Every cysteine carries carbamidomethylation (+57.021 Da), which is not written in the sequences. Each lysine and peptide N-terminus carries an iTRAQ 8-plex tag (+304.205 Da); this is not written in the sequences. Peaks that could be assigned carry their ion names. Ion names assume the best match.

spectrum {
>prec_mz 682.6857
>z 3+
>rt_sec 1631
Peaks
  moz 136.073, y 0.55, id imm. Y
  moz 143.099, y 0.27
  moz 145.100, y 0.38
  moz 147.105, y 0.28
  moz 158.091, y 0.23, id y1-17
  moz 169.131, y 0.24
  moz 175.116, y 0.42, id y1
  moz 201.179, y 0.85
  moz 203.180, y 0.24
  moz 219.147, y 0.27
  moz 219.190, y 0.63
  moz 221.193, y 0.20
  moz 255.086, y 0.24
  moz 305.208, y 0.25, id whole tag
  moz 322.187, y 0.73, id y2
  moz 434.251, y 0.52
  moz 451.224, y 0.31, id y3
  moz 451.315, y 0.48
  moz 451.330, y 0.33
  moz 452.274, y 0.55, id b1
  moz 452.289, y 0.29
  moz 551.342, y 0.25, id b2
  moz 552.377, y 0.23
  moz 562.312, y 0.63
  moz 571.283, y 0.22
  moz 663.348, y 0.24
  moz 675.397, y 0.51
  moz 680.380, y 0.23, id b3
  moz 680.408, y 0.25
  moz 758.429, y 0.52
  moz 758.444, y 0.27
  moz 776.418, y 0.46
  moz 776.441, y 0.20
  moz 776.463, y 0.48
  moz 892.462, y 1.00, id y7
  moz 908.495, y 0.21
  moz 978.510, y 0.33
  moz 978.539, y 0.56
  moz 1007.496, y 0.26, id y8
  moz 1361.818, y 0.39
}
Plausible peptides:
  FVEPVYN(+0.98)AVRDEFR [moderate, 70%]
  FVEPVYNAVRDEFR selected as M+1 [very low, 30%]
Protein match: Peptidase A1 domain-containing protein (Ahy_A07g033407, A0A445C9G1)

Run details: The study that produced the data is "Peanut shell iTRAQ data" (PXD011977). The sample was obtained from Arachis hypogaea. Experimental condition: run type: fraction series; material: shell; extract: high-pH reversed-phase peptide fraction; itraq channels: mixed treatment conditions. Proteins were digested with trypsin. Note that the instrument was TripleTOF 5600.